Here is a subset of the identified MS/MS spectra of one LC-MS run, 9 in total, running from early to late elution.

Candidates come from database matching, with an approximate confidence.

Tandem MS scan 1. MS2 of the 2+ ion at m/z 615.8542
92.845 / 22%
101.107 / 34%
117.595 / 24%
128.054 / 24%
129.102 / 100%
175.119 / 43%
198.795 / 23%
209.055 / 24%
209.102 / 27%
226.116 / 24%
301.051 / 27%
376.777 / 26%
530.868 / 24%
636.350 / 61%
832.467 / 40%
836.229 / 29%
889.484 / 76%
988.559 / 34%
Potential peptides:
1. KNVGPVPGIGHR - highly likely
Matched intensity: 47%; Precursor neutral mass: 1229.694 Da; Residues the ladder does not order: K1-N2, P5-V6, P7-H11
Assignments: 101.107 (a1); 175.119 (y1); 226.116 (b2-17); 636.350 (y6); 832.467 (y8); 889.484 (y9); 988.559 (y10)

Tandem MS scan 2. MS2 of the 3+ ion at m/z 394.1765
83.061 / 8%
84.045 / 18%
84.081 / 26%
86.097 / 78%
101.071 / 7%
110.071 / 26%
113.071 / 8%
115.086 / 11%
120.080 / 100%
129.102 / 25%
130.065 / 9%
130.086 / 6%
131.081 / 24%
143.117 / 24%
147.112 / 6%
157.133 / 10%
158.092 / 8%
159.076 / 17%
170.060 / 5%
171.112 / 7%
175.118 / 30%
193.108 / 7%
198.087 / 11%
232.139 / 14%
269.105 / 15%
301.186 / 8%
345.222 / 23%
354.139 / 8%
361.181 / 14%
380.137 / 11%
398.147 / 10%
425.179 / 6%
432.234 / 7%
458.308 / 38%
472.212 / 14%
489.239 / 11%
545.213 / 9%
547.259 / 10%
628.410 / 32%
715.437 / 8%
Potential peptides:
1. HMEFFQEGR - almost certain
Matched intensity: 41%; Precursor neutral mass: 1179.508 Da; Residues the ladder does not order: H1-M2
Assignments: 84.045 (E-18 immonium); 101.071 (Q immonium); 110.071 (H immonium); 120.080 (F immonium); 158.092 (y1-17); 175.118 (y1); 232.139 (y2); 269.105 (b2); 361.181 (y3); 380.137 (b3-18); 398.147 (b3); 472.212 (y4-17); 489.239 (y4); 545.213 (b4)

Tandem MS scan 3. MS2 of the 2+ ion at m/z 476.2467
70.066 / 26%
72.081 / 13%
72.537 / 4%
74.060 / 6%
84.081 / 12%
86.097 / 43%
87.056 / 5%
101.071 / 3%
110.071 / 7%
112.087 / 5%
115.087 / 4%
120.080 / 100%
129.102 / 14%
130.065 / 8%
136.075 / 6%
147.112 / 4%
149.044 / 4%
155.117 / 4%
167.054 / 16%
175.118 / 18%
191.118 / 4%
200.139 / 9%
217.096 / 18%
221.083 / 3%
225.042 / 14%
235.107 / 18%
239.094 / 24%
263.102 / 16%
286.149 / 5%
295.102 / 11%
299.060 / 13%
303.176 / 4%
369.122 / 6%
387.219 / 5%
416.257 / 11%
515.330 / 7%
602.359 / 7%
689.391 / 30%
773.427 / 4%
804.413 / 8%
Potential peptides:
1. FDSSVLQR - almost certain
Matched intensity: 56%; Precursor neutral mass: 950.479 Da; Residues the ladder does not order: none
Assignments: 72.081 (V immonium); 86.097 (L/I immonium); 101.071 (Q immonium); 112.087 (R-17 immonium); 120.080 (F immonium); 175.118 (y1); 235.107 (a2); 263.102 (b2); 286.149 (y2-17); 303.176 (y2); 387.219 (int. SSVL); 416.257 (y3); 515.330 (y4); 602.359 (y5); 689.391 (y6); 804.413 (y7)

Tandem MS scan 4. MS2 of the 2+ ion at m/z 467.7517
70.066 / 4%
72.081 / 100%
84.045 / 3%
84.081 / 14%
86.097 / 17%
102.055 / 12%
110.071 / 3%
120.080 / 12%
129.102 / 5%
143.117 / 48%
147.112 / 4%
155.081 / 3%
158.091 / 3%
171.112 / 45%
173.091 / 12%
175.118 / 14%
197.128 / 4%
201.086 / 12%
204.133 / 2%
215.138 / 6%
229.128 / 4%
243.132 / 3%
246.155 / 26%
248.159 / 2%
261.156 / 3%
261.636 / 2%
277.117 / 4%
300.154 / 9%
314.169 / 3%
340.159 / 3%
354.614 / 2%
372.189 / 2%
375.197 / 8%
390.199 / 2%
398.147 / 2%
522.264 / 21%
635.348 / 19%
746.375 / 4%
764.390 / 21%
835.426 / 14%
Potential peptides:
1. VAELFEAR - almost certain
Matched intensity: 90%; Precursor neutral mass: 933.489 Da; Residues the ladder does not order: none
Assignments: 72.081 (V immonium); 84.045 (E-18 immonium); 86.097 (L/I immonium); 102.055 (E immonium); 120.080 (F immonium); 143.117 (a2); 158.091 (y1-17); 171.112 (b2); 173.091 (int. AE-28); 175.118 (y1); 201.086 (int. AE); 215.138 (int. EL-28); 229.128 (y2-17); 243.132 (int. EL); 246.155 (y2); 261.156 (int. LF); 261.636 (y4^2); 277.117 (int. FE); 300.154 (b3); 314.169 (int. AEL); 372.189 (int. ELF-18); 375.197 (y3); 390.199 (int. ELF); 522.264 (y4); 635.348 (y5); 746.375 (y6-18); 764.390 (y6); 835.426 (y7)

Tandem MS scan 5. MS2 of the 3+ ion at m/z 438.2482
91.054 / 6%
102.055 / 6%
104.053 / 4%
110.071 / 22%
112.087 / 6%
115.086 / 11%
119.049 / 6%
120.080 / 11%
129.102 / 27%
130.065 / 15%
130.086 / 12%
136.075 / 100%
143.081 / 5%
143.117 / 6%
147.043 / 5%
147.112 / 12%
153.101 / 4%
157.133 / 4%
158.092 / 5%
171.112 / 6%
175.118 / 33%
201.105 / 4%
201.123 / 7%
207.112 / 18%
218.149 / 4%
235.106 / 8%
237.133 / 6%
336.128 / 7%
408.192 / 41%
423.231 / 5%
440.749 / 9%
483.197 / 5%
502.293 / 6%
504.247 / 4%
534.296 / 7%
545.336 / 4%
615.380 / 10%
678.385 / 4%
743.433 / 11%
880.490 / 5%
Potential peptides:
1. YAVVHQIVIDR - almost certain
Matched intensity: 53%; Precursor neutral mass: 1311.723 Da; Residues the ladder does not order: Y1-A2, V8-D10
Assignments: 110.071 (H immonium); 112.087 (R-17 immonium); 136.075 (Y immonium); 143.117 (int. AV-28); 158.092 (y1-17); 171.112 (int. AV); 175.118 (y1); 207.112 (a2); 235.106 (b2); 237.133 (int. VH); 440.749 (y7^2); 502.293 (y4); 615.380 (y5); 743.433 (y6); 880.490 (y7)

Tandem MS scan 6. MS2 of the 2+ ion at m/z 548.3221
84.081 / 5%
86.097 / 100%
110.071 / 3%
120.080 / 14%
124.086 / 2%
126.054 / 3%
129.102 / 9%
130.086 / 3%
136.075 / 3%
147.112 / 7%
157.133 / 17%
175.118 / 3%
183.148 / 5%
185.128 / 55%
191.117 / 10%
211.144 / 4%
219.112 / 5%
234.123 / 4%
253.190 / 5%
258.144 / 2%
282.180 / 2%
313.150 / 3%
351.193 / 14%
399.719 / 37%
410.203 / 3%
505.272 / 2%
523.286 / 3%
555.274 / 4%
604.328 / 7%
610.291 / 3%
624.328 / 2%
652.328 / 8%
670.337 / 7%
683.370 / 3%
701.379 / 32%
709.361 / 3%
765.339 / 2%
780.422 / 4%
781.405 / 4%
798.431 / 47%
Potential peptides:
1. IAIPPGGTLEK - almost certain
Matched intensity: 82%; Precursor neutral mass: 1094.630 Da; Residues the ladder does not order: I1-A2, G6-E10
Assignments: 84.081 (K-17 immonium); 86.097 (L/I immonium); 129.102 (y1-18); 130.086 (y1-17); 147.112 (y1); 157.133 (a2); 183.148 (int. IP-28); 185.128 (b2); 211.144 (int. IP); 258.144 (y2-18); 282.180 (int. AIP); 313.150 (int. PGGT); 351.193 (y7^2); 399.719 (y8^2); 410.203 (int. PPGGT); 523.286 (int. PPGGTL); 555.274 (int. PGGTLE); 604.328 (y6); 683.370 (y7-18); 701.379 (y7); 780.422 (y8-18); 781.405 (y8-17); 798.431 (y8)

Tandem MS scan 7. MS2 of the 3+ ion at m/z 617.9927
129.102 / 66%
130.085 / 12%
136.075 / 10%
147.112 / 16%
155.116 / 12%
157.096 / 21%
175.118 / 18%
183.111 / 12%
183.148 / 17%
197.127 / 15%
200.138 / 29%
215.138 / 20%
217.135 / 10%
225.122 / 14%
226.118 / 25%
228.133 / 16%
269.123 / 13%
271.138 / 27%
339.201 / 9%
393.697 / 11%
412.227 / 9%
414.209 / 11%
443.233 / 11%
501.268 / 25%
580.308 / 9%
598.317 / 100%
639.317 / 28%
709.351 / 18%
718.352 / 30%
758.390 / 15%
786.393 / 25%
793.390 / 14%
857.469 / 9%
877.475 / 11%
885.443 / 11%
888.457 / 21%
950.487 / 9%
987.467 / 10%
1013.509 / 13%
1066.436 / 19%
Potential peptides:
1. ERQPQFVQIQPPQEK - almost certain
Matched intensity: 61%; Precursor neutral mass: 1850.956 Da; Residues the ladder does not order: E1-Q3, P4-Q5, I9-Q10, P12-E14
Assignments: 129.102 (y1-18); 130.085 (y1-17); 147.112 (y1); 200.138 (int. VQ-28); 226.118 (int. QP); 228.133 (int. VQ); 269.123 (b2-17); 339.201 (int. IQP); 393.697 (b6^2); 414.209 (b3); 443.233 (b7^2); 501.268 (y4); 580.308 (y5-18); 598.317 (y5); 639.317 (b5); 709.351 (y6-17); 758.390 (a6); 786.393 (b6); 885.443 (b7); 950.487 (y8-17); 1013.509 (b8)

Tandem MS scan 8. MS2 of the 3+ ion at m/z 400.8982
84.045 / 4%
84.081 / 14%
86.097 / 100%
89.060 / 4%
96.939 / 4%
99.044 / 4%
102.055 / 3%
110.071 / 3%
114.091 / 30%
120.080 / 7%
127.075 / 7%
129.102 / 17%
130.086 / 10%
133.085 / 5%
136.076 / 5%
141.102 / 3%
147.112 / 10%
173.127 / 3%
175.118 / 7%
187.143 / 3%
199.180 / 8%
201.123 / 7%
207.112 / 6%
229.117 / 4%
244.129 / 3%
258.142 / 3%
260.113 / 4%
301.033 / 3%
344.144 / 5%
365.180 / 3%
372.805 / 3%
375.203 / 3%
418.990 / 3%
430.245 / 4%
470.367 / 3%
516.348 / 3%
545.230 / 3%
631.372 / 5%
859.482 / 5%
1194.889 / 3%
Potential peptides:
1. ILDDLDKLQK - highly likely
Matched intensity: 62%; Precursor neutral mass: 1199.673 Da; Residues the ladder does not order: I1-D3, D4-L5, K7-Q9
Assignments: 84.045 (Q-17 immonium); 84.081 (K-17 immonium); 86.097 (L/I immonium); 129.102 (y1-18); 130.086 (y1-17); 147.112 (y1); 199.180 (a2); 201.123 (int. LD-28); 229.117 (int. LD); 244.129 (int. DK); 258.142 (y2-17); 344.144 (int. LDD); 430.245 (y7^2); 516.348 (y4); 631.372 (y5); 859.482 (y7)

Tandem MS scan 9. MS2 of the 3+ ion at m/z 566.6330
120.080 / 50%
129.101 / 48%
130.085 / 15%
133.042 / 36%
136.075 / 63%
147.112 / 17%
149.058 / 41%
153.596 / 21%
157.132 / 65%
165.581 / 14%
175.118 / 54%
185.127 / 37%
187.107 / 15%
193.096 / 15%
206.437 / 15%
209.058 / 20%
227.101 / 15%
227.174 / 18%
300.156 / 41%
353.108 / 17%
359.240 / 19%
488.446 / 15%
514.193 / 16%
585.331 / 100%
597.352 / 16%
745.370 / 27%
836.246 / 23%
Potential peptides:
1. AILEGLVEQC(cam)PELAR - highly likely
Matched intensity: 47%; Precursor neutral mass: 1696.877 Da; Residues the ladder does not order: A1-I2, L3-L6, V7-Q9, P11-E12, L13-A14
Assignments: 133.042 (C(cam) immonium); 157.132 (a2); 175.118 (y1); 185.127 (b2); 300.156 (int. LEG); 359.240 (y3); 585.331 (y5); 597.352 (b6); 745.370 (y6)

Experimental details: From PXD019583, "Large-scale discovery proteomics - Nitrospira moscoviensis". The sample analysed here came from Nitrospira moscoviensis. Sample details: run type: fraction series; strain: M-1; genome: NZ_CP011801.1; material: cells; medium: NOB mineral salts medium with nitrite; setting: membrane bioreactor, steady state; extract: soluble protein fraction, high pH reversed-phase fractionated; fraction: high pH fraction 4. Protein digestion was performed with trypsin. Mass spectrometer: Q Exactive.